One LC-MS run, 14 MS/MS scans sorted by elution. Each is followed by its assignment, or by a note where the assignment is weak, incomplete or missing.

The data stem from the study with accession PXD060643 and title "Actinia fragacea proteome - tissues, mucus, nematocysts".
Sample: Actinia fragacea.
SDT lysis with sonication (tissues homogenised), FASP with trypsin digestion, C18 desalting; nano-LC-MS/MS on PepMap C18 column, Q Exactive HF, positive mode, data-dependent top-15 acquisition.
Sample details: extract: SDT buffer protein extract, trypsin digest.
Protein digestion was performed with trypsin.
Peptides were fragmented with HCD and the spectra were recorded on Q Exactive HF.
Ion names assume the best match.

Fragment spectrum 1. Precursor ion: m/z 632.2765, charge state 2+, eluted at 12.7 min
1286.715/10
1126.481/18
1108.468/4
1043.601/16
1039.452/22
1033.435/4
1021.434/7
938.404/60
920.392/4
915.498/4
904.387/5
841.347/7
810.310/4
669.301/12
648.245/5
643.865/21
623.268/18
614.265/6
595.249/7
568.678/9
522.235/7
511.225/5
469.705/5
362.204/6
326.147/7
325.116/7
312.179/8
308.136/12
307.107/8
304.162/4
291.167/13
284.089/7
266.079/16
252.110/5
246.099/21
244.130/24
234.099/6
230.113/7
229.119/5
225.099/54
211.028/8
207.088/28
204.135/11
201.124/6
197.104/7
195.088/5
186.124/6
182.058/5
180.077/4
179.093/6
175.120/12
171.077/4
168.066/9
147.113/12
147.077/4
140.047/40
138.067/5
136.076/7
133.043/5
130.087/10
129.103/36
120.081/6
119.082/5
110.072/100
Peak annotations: imm(H) 110.072 | imm(F) 120.081 | y(1)-H2O 129.103 | y(1)-NH3 130.087 | imm(C(cam)) 133.043 | y(1) 147.113 | y(2)-H2O 186.124 | a(2) 197.104 | y(2) 204.135 | b(2)-H2O 207.088 | b(2) 225.099 | y(3) 291.167 | b(3)-H2O 308.136 | b(3) 326.147 | y(4) 362.204 | y(9)²⁺ 469.705 | y(10)-H2O²⁺ 511.225 | y(5) 522.235 | b(6) 595.249 | parent-H2O²⁺ 623.268 | PGDFC(cam)A internal 648.245 | y(6) 669.301 | y(8) 841.347 | y(9)-H2O 920.392 | y(9) 938.404 | y(10)-H2O 1021.434 | y(10) 1039.452 | y(11)-H2O 1108.468 | y(11) 1126.481
Proposed peptide: HSTPGDFC(cam)ASGK (99%)
Precursor error: +2.7 ppm
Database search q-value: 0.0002

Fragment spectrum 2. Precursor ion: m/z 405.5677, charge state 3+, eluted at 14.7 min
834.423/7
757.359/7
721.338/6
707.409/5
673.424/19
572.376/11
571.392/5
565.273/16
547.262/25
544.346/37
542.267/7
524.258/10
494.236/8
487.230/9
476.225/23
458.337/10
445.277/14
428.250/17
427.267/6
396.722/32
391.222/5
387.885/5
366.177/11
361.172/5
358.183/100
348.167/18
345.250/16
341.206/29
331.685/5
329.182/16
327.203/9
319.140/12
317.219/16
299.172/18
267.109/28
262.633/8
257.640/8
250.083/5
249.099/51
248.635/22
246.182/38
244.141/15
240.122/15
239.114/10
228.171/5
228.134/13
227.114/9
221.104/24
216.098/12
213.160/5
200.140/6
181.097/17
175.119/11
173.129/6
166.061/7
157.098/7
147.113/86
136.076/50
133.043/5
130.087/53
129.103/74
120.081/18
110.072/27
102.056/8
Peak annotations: y(1)-H2O 129.103 | y(1)-NH3 130.087 | y(1) 147.113 | y(3)²⁺ 173.129 | b(2)-NH3 227.114 | y(2)-H2O 228.171 | b(2) 244.141 | y(2) 246.182 | b(5)-H2O²⁺ 262.633 | NLV internal 327.203 | TNL internal 329.182 | y(3) 345.250 | b(3) 358.183 | TNLV internal 428.250 | y(4) 458.337 | b(5)-H2O 524.258 | b(5) 542.267 | y(5) 572.376 | y(6) 673.424 | b(7) 757.359
Proposed peptide: SRNPSTNLVVK (99%)
Precursor error: +2.8 ppm
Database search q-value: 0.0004

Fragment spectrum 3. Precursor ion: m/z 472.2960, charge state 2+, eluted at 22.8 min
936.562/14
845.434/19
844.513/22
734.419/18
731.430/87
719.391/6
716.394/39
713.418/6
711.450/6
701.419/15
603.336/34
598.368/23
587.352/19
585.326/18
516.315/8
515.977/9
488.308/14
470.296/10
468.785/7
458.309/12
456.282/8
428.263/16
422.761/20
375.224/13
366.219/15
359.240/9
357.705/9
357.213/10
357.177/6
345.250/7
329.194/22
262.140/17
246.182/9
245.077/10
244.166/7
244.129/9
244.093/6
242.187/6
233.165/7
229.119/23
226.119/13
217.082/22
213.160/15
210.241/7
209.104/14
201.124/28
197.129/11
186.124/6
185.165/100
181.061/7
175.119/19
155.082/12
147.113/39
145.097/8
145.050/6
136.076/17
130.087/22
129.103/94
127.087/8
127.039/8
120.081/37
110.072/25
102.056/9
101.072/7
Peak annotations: y(1)-H2O 129.103 | y(1)-NH3 130.087 | y(1) 147.113 | a(2) 185.165 | DI-CO internal 201.124 | b(2) 213.160 | DI internal 229.119 | IK internal 242.187 | y(2)-H2O 244.129 | y(2) 262.140 | y(3)-H2O 357.213 | y(6)-NH3²⁺ 357.705 | y(6)²⁺ 366.219 | y(3) 375.224 | y(7)²⁺ 422.761 | b(4) 456.282 | y(4)-H2O 470.296 | y(4) 488.308 | y(5)-H2O 585.326 | y(5) 603.336 | y(6)-H2O 713.418 | y(6) 731.430 | y(7) 844.513
Proposed peptide: VIKDILDK (99%)
Precursor error: +2.6 ppm
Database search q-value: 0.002

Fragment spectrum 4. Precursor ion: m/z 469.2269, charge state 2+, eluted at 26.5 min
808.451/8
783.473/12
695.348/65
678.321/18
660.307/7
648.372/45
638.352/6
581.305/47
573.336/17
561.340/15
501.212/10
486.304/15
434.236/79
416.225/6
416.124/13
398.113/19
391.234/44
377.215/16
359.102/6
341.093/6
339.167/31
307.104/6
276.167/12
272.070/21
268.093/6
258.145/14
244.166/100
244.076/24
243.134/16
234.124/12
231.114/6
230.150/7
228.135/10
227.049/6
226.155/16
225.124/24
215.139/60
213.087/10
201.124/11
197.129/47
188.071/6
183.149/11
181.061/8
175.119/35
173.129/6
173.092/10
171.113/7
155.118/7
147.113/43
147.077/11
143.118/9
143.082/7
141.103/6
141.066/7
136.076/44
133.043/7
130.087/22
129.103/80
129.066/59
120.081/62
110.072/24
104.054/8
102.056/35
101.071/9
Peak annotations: a(1) 102.056 | imm(F) 120.081 | y(1)-H2O 129.103 | y(1)-NH3 130.087 | imm(C(cam)) 133.043 | y(1) 147.113 | y(2)-H2O 226.155 | y(2) 244.166 | SGI internal 258.145 | b(2)-H2O 272.070 | b(3)-H2O 359.102 | y(3) 391.234 | b(4)-H2O 416.124 | y(5) 561.340 | y(6) 648.372
Proposed peptide: EC(cam)SGIFPK (98%)
Precursor error: +1.9 ppm
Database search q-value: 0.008

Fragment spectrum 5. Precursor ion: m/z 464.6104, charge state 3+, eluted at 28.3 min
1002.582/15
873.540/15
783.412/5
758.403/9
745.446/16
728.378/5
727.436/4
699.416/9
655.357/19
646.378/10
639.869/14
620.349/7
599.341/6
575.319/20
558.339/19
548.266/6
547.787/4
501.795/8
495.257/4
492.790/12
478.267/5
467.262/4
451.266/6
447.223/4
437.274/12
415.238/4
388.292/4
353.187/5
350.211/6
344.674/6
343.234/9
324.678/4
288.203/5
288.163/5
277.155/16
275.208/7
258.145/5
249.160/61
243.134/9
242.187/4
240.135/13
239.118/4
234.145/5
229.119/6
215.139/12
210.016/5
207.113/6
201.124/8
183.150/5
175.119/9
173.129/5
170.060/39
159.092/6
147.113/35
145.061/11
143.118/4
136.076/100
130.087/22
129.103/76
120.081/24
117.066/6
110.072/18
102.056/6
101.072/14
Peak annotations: imm(E) 102.056 | y(1)-H2O 129.103 | y(1)-NH3 130.087 | imm(Y) 136.076 | y(1) 147.113 | VE-CO internal 201.124 | IE-CO internal 215.139 | VE internal 229.119 | EK-H2O internal 240.135 | LK internal 242.187 | IE internal 243.134 | a(2) 249.160 | EK internal 258.145 | y(2) 275.208 | b(2) 277.155 | y(3) 388.292 | y(7)²⁺ 437.274 | y(8)-H2O²⁺ 492.790 | y(8)²⁺ 501.795 | y(9)²⁺ 558.339 | y(10)²⁺ 639.869 | y(5) 646.378 | y(6)-H2O 727.436 | y(6) 745.446 | y(7) 873.540 | y(8) 1002.582
Proposed peptide: LYIEKVEELKK (99%)
Precursor error: +1.6 ppm
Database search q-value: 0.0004

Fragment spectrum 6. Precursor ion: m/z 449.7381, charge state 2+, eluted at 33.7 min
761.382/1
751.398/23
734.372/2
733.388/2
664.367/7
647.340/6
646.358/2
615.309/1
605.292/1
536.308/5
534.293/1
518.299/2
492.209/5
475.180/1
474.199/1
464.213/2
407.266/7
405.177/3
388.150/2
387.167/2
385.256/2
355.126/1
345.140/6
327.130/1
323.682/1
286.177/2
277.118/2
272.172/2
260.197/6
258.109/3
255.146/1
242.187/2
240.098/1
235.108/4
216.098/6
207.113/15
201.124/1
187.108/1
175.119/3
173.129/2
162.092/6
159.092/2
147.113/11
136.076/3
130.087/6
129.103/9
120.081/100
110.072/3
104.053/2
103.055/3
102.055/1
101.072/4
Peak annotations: imm(Q) 101.072 | imm(E) 102.055 | imm(F) 120.081 | y(1)-H2O 129.103 | y(1)-NH3 130.087 | y(1) 147.113 | a(2) 207.113 | SQ internal 216.098 | b(2) 235.108 | QE-H2O internal 240.098 | y(2)-H2O 242.187 | QE internal 258.109 | y(2) 260.197 | EF internal 277.118 | y(5)-H2O²⁺ 323.682 | SQE-H2O internal 327.130 | SQE internal 345.140 | QEF-H2O internal 387.167 | QEF internal 405.177 | y(3) 407.266 | a(4) 464.213 | b(4)-H2O 474.199 | b(4)-NH3 475.180 | b(4) 492.209 | y(4)-H2O 518.299 | y(4) 536.308 | y(5)-H2O 646.358 | y(5)-NH3 647.340 | y(5) 664.367 | y(6)-H2O 733.388 | y(6)-NH3 734.372 | y(6) 751.398
Proposed peptide: FSQEFLK (99%)
Precursor error: +2.3 ppm
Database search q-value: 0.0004

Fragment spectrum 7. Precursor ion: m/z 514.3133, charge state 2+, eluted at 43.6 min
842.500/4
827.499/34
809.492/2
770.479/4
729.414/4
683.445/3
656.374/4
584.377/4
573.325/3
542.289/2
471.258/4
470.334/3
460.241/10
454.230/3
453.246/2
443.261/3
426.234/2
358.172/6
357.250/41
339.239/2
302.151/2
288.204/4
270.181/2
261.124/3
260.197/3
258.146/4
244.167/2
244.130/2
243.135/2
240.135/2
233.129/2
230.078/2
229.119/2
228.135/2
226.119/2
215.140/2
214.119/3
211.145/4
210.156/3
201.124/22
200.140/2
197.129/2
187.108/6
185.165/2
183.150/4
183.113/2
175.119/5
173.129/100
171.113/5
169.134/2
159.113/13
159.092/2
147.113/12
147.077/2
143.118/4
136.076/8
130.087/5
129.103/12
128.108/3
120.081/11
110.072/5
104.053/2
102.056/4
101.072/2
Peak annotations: y(1)-H2O 129.103 | y(1)-NH3 130.087 | LG-CO internal 143.118 | y(1) 147.113 | SV-CO internal 159.113 | LG internal 171.113 | a(2) 173.129 | b(2)-H2O 183.113 | IP-CO internal 183.150 | SV internal 187.108 | NI-CO internal 200.140 | b(2) 201.124 | IP internal 211.145 | VN internal 214.119 | GSV-H2O internal 226.119 | NI internal 228.135 | b(3)-H2O 240.135 | GSV internal 244.130 | b(3) 258.146 | y(2) 260.197 | y(3)-H2O 339.239 | y(3) 357.250 | GSVN internal 358.172 | b(5)-H2O 426.234 | y(4) 470.334 | y(5) 584.377 | y(6) 683.445 | y(7) 770.479 | y(8)-H2O 809.492 | y(8) 827.499
Proposed peptide: SLGSVNIPLK (99%)
Precursor error: +4.6 ppm
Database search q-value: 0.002

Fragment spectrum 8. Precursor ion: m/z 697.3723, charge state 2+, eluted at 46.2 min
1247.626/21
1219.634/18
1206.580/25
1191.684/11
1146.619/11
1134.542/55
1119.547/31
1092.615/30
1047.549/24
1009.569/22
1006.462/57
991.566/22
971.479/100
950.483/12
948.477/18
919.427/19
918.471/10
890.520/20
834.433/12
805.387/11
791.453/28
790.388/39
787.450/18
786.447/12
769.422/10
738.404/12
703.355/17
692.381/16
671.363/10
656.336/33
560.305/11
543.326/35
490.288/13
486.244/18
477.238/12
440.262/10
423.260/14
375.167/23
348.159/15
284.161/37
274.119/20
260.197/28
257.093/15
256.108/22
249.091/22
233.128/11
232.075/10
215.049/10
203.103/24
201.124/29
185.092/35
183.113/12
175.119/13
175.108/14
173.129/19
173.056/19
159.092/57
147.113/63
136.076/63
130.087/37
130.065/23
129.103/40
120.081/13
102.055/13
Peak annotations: y(1)-H2O 129.103 | y(1)-NH3 130.087 | imm(Y) 136.076 | y(1) 147.113 | y(2) 260.197 | y(3) 423.260 | b(9)-H2O²⁺ 477.238 | b(9)²⁺ 486.244 | b(6) 656.336 | y(6) 738.404 | b(7) 769.422 | y(8) 950.483 | b(9) 971.479 | b(10) 1134.542 | a(11) 1219.634 | b(11) 1247.626
Proposed peptide: STRVPDISDYIK (99%)
Precursor error: +3.7 ppm
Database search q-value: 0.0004
Probably co-isolated: WSISESC(cam)PASLR, 2+, precursor 696.83. Ions: y(1) 175.119 | b(2) 274.119 | y(5) 543.326 | y(6) 703.355 | y(7) 790.388 | y(8) 919.427 | y(9) 1006.462 | y(10) 1119.547 | y(11) 1206.580

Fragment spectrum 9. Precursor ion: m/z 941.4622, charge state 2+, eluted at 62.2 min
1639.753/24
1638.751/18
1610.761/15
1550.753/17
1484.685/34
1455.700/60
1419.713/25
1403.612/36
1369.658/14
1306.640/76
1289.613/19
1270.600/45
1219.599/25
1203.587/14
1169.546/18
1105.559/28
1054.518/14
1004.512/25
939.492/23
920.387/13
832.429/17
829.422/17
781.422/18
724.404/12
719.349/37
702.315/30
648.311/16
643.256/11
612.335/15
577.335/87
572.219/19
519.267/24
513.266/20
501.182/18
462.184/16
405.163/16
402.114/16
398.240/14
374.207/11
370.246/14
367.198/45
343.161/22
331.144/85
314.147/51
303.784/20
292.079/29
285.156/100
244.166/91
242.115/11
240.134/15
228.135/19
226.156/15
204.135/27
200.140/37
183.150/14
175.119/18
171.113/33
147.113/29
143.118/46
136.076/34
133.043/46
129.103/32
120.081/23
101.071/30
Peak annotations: imm(F) 120.081 | y(1)-H2O 129.103 | imm(Y) 136.076 | a(2) 143.118 | y(1) 147.113 | b(2) 171.113 | y(2) 204.135 | b(3) 285.156 | NID internal 343.161 | y(3) 367.198 | a(4) 370.246 | PIY internal 374.207 | b(4) 398.240 | b(5) 513.266 | y(5) 577.335 | b(6) 612.335 | y(6) 724.404 | y(7) 781.422 | y(9) 939.492 | y(10) 1054.518 | y(11) 1169.546 | y(12) 1270.600 | y(13) 1369.658 | y(14) 1484.685
Proposed peptide: AVNIDVTDDGTGFPIYGK (90%)
Precursor error: -3.1 ppm
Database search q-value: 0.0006

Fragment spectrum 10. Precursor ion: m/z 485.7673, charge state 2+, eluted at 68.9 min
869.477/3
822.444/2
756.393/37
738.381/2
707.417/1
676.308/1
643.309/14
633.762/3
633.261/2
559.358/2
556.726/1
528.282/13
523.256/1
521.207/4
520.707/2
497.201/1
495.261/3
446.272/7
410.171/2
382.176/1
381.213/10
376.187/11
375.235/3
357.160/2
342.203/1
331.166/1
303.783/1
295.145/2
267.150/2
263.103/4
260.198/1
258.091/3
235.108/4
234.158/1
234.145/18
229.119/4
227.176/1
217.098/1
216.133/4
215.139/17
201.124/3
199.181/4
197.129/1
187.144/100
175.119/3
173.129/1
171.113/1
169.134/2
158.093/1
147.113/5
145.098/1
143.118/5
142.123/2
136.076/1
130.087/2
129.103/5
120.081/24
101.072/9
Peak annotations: imm(F) 120.081 | y(1)-H2O 129.103 | y(1)-NH3 130.087 | y(1) 147.113 | a(2) 187.144 | b(2)-H2O 197.129 | LL-CO internal 199.181 | LD-CO internal 201.124 | b(2) 215.139 | y(2)-H2O 216.133 | FS-H2O internal 217.098 | LL internal 227.176 | LD internal 229.119 | y(2) 234.145 | FS internal 235.108 | DF internal 263.103 | FF-CO internal 267.150 | FF internal 295.145 | LLD internal 342.203 | LDF internal 376.187 | y(3) 381.213 | FFS internal 382.176 | DFF internal 410.171 | DFFS internal 497.201 | LDFF internal 523.256 | y(4) 528.282 | y(5) 643.309 | y(6)-H2O 738.381 | y(6) 756.393 | y(7) 869.477
Proposed peptide: TLLDFFSK (99%)
Precursor error: +3.0 ppm
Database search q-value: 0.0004

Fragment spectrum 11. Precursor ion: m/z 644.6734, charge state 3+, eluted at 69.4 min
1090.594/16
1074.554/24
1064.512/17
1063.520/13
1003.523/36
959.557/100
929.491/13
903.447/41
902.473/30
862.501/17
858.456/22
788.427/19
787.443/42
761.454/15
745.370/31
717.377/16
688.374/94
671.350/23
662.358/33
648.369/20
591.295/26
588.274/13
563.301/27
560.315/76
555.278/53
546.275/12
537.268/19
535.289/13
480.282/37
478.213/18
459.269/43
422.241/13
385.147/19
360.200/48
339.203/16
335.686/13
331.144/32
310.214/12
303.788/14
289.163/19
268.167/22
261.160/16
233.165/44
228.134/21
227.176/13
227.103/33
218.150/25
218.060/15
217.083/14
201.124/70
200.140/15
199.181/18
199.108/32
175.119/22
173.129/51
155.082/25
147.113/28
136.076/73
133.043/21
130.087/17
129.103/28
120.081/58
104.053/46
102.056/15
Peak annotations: imm(F) 120.081 | imm(C(cam)) 133.043 | y(1) 175.119 | a(2) 233.165 | b(2) 261.160 | GLP internal 268.167 | y(2) 289.163 | C(cam)GL internal 331.144 | y(6)-H2O²⁺ 335.686 | PGLA internal 339.203 | y(3) 360.200 | y(4) 459.269 | b(4) 478.213 | PGLATD internal 555.278 | y(5) 560.315 | a(5) 563.301 | b(5) 591.295 | y(13)-H2O²⁺ 662.358 | y(6) 688.374 | a(7) 717.377 | b(7) 745.370 | y(7) 787.443 | b(8) 858.456 | y(8) 902.473 | b(9) 929.491 | y(9) 1003.523 | y(10) 1074.554
Proposed peptide: LFC(cam)GLPGLATDVQTVANR (99%)
Precursor error: +2.5 ppm
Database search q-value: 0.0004

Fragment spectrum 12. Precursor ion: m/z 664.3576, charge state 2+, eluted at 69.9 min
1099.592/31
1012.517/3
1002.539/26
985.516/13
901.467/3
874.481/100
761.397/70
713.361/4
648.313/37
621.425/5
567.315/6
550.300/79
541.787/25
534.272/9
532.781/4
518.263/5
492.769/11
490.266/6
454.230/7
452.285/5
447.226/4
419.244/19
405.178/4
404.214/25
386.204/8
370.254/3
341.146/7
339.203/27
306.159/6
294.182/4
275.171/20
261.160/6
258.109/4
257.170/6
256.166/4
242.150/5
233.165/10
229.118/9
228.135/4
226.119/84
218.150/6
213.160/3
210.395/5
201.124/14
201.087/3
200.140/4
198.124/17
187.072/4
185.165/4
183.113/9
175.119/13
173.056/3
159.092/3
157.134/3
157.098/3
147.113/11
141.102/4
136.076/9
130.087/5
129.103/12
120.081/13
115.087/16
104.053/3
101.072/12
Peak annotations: imm(Q) 101.072 | imm(M) 104.053 | y(1) 175.119 | PQ-CO internal 198.124 | LN-CO internal 200.140 | a(2) 201.124 | PQ internal 226.119 | LN internal 228.135 | b(2) 229.118 | QL internal 242.150 | y(2) 306.159 | PQL internal 339.203 | DPQ internal 341.146 | y(3) 419.244 | PQLL internal 452.285 | b(4) 454.230 | y(8)-H2O²⁺ 492.769 | y(4) 534.272 | y(9)-NH3²⁺ 541.787 | y(9)²⁺ 550.300 | b(5) 567.315 | y(5) 648.313 | y(6) 761.397 | y(7) 874.481 | y(8)-NH3 985.516 | y(8) 1002.539 | y(9) 1099.592
Proposed peptide: LDPQLLNDLMR (99%)
Precursor error: +3.1 ppm
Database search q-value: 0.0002

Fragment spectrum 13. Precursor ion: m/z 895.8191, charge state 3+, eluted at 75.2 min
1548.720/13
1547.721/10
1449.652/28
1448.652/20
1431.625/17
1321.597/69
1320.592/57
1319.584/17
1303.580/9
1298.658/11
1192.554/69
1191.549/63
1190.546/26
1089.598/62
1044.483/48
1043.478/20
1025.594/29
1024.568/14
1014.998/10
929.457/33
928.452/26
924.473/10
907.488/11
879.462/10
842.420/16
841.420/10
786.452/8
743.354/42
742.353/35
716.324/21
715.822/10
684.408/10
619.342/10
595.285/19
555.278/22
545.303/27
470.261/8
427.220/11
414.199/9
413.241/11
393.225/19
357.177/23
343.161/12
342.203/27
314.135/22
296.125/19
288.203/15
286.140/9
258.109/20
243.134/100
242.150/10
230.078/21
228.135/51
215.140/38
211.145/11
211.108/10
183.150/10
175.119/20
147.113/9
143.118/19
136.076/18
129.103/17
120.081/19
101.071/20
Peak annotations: imm(Q) 101.071 | y(1)-H2O 129.103 | y(1) 147.113 | b(3) 342.203 | b(4) 413.241 | y(11)²⁺ 545.303 | y(7) 619.342 | y(9) 879.462 | b(10)-H2O 1024.568 | y(11)-CH4SO 1025.594 | y(11) 1089.598
Proposed peptide: VLEAVQTTTVPSEIQPLLM(ox)GLAGSSK (60%)

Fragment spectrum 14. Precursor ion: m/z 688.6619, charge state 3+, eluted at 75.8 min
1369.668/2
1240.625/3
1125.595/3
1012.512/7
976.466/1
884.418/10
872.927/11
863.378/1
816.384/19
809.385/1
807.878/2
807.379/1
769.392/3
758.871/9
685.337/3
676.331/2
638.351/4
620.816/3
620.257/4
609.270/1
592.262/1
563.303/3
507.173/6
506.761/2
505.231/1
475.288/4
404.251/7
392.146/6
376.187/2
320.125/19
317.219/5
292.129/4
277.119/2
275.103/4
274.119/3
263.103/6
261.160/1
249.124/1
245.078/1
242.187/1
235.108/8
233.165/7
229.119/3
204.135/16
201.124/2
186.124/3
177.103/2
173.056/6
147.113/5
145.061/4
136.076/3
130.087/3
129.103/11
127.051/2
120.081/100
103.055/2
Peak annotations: imm(F) 120.081 | y(1)-H2O 129.103 | y(1)-NH3 130.087 | imm(Y) 136.076 | a(2) 145.061 | y(1) 147.113 | b(2) 173.056 | y(2)-H2O 186.124 | SL internal 201.124 | y(2) 204.135 | ID internal 229.119 | FI-CO internal 233.165 | YA internal 235.108 | LK internal 242.187 | ED internal 245.078 | FE-CO internal 249.124 | FI internal 261.160 | DF internal 263.103 | FE internal 277.119 | a(3) 292.129 | y(3) 317.219 | b(3) 320.125 | FID internal 376.187 | DFE internal 392.146 | y(4) 404.251 | y(5) 475.288 | IDFE internal 505.231 | y(9)²⁺ 506.761 | DFED internal 507.173 | y(10)²⁺ 563.303 | y(11)²⁺ 620.816 | y(6) 638.351 | y(12)-H2O²⁺ 676.331 | y(12)²⁺ 685.337 | y(13)²⁺ 758.871 | y(7) 769.392 | y(14)-H2O²⁺ 807.379 | y(14)-NH3²⁺ 807.878 | y(14)²⁺ 816.384 | y(15)²⁺ 872.927 | y(8) 884.418 | y(9) 1012.512 | y(10) 1125.595 | y(11) 1240.625 | y(12) 1369.668
Proposed peptide: DGFIDFEDLKDMYASLGK (99%)
Precursor error: +3.9 ppm
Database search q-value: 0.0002